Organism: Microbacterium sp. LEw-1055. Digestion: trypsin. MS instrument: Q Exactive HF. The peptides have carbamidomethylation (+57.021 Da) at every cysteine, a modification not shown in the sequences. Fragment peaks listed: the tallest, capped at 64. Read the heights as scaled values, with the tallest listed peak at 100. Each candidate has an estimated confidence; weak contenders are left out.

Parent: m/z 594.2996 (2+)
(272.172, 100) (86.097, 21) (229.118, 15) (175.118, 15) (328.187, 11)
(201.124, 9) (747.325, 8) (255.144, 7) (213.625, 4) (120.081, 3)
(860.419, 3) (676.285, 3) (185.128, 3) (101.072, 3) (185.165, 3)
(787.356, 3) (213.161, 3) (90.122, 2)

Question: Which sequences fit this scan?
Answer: LDVLASDSDPR
Reliability: very high

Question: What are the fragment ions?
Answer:
- y2, 272.172
- imm L/I, 86.097
- b2, 229.118
- y1, 175.118
- b3, 328.187
- a2, 201.124
- y7, 747.325
- y2-NH3, 255.144
- y8, 860.419
- y6, 676.285
- int LA, 185.128
- int VL-CO, 185.165
- int VL, 213.161